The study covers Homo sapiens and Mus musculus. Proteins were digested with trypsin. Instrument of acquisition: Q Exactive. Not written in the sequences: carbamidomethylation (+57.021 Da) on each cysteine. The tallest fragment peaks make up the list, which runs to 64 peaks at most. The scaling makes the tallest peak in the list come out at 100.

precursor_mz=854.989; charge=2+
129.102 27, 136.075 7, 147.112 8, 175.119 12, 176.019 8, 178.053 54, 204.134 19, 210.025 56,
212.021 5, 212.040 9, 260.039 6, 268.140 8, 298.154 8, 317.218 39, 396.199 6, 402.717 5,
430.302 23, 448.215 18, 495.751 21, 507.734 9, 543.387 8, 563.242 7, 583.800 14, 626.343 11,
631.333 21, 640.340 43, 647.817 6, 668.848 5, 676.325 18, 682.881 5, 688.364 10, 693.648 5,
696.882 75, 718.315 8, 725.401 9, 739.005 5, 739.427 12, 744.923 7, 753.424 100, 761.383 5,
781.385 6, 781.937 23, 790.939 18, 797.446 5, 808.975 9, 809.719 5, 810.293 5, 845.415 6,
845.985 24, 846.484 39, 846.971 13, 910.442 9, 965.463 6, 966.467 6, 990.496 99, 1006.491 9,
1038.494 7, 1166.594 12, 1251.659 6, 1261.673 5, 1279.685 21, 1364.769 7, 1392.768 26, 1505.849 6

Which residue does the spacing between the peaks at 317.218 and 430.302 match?
The match is leucine or isoleucine (L/I): gap 113.084, residue mass 113.084.

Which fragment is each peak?
y1-H2O = 129.102, y1 = 147.112, y2 = 204.134, b2 = 268.140, y3 = 317.218, b3 = 396.199, y4 = 430.302, y5 = 543.387, b9^2 = 583.800, b10-H2O^2 = 631.333, b10^2 = 640.340, b11-NH3^2 = 688.364, b11^2 = 696.882, b12^2 = 753.424, b13^2 = 781.937, precursor-H2O^2 = 845.985, precursor-H2O^2 M+1 = 846.484, b7 = 910.442, b8 = 1038.494, b9 = 1166.594, b10-H2O = 1261.673, b10 = 1279.685, a11 = 1364.769, b11 = 1392.768, b12 = 1505.849

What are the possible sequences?
* [Gln->pyro-Glu]-QRQQKEEQKIILGK, probability 99%

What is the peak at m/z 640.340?
The signal at m/z 640.340 corresponds to b10^2, namely the first 10 residues (QRQQKEEQKI), charge 2+.